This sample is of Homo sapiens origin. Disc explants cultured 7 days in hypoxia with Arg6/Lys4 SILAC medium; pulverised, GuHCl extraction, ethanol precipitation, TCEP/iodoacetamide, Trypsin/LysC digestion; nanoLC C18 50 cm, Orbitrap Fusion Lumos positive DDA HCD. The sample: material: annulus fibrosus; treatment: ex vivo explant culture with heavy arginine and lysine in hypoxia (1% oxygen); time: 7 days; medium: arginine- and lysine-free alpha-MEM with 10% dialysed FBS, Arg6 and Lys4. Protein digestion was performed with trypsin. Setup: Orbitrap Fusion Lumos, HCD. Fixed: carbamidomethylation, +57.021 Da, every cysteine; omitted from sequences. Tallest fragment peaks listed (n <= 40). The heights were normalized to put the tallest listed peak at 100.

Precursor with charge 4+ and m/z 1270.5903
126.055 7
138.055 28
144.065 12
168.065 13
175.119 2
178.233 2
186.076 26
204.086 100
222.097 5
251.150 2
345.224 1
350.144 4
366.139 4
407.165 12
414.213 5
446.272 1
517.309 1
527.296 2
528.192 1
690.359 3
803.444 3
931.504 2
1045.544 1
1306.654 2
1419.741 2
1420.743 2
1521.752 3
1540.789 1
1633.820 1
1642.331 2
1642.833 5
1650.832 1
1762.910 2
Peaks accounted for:
mz,ion
204.086,oxonium HexNAc
138.055,oxonium HexNAc fragment
186.076,oxonium HexNAc-H2O
168.065,oxonium HexNAc-2H2O
144.065,oxonium HexNAc fragment
1642.833,Y1²⁺+i
414.213,b3
366.139,oxonium HexHexNAc
690.359,b5
803.444,b6
1642.331,Y1²⁺
1762.910,b14
527.296,b4
251.150,b2
1420.743,b11+i
1419.741,b11
931.504,b7
1306.654,b10
175.119,y1
345.224,y3
446.272,y4
1540.789,Y0²⁺
517.309,y5
528.192,oxonium Hex2HexNAc
1045.544,b8
Plausible peptides:
1. IHYLYLQNNFITELPVESFQNATGLR, glycosylated (about 1997 Da of glycan, composition uncertain), taking the precursor as the M+2 isotope peak [probable]